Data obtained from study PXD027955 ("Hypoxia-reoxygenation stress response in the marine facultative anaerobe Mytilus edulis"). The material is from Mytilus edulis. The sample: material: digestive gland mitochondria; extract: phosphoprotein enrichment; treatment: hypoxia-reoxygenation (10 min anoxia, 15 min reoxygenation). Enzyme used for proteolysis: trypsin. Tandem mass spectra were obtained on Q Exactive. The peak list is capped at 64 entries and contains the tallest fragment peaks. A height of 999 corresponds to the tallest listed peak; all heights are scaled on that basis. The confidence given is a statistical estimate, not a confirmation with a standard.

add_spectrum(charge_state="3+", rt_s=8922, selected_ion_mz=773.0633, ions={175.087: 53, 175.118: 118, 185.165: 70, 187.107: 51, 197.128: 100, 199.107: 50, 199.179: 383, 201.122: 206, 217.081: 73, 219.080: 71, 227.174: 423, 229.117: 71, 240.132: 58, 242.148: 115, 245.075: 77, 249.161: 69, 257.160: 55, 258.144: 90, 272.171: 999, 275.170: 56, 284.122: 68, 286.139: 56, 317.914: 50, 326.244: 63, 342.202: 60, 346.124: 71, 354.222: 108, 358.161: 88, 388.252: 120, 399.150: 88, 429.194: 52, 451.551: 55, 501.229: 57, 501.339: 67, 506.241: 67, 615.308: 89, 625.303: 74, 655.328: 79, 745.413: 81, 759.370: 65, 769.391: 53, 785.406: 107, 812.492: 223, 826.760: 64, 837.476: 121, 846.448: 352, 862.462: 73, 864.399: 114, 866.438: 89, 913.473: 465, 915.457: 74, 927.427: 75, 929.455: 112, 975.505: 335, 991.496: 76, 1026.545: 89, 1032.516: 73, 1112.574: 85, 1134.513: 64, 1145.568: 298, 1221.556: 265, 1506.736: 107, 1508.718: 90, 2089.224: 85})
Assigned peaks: 199.179 a2, 227.174 b2, 242.148 int AAV, 257.160 y2-18, 258.144 y2-17, 275.170 y2, 286.139 int AVD, 326.244 b3, 346.124 int ETD, 358.161 int LDE, 388.252 y3, 429.194 int LDEA, 501.339 y4, 745.413 y6, 837.476 b8-18, 846.448 y7, 975.505 y8, 1221.556 y10
Top candidate: ILVLDEATAAVDMETDELIQK
Assignment confidence: 0.90
Mods: none
Molecular formula: C100H169N23O37S
Monoisotopic mass: 2316.1770 Da
Matched intensity: 34%
Observed mass: 2316.168 Da
Order not fixed by the main ion series: L4-V11, D12-M13, D16-E17, Q20-K21